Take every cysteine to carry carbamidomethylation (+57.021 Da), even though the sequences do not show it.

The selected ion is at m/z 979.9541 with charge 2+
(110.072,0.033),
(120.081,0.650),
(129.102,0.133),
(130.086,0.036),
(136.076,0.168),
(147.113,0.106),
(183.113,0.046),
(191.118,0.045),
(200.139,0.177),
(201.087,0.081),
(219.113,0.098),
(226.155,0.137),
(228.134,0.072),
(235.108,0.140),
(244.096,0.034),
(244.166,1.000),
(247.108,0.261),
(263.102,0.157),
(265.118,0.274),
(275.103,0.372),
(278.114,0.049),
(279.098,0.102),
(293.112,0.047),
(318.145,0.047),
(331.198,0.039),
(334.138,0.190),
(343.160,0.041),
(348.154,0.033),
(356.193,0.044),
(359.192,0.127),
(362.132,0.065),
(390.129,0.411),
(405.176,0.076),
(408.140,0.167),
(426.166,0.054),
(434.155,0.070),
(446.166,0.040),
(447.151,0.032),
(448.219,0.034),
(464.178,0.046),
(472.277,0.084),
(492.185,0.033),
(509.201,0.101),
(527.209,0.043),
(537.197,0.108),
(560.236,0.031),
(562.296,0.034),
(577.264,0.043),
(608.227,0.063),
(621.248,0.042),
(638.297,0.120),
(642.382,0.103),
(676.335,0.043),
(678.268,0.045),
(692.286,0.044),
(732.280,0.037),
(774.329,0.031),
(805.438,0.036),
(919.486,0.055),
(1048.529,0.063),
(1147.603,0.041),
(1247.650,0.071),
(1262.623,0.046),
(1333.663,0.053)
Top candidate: EYDFAADVENYGIIDPK
P(correct): 99%
Mods: none
Elemental formula: C89H127N19O31
Calculated mass: 1957.8945 Da
Precursor mass error: -0.5 ppm
Bond coverage: 13 of 16
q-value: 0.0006
Precursor neutral mass: 1957.894 Da
Stretches of unproven order: E1-Y2, F4-A5, G12-I13
Ion assignments:
- y1 +K, 147.113
- y2 +P, 244.166
- y3 +D, 359.192
- y4 +I, 472.277
- y6 +GI, 642.382
- y7 +Y, 805.438
- y8 +N, 919.486
- y9 +E, 1048.529
- y10 +V, 1147.603
- y11 +D, 1262.623
- y12 +A, 1333.663
- b2 +EY, 293.112
- b3 +D, 408.140
- y1-H2O, 129.102
- y1-NH3, 130.086
- y2-H2O, 226.155
- b2-H2O, 275.103
- b3-H2O, 390.129
- b4-H2O, 537.197
- a2, 265.118
- int FA-CO, 191.118
- int FA, 219.113
- int DF-CO, 235.108
- int DF, 263.102
- int NY, 278.114
- int YD, 279.098
- int DFA, 334.138
- int VEN, 343.160
- int DFAA, 405.176
- int YDF, 426.166
- int NYGI, 448.219
- int ENYG, 464.178
- imm F, 120.081
- imm Y, 136.076

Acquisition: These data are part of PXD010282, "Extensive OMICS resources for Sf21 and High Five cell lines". The study covers Spodoptera frugiperda and Trichoplusia ni. Proteins were subjected to digestion with trypsin. Fragments with a clear isotope pattern were recalculated as singly charged ions.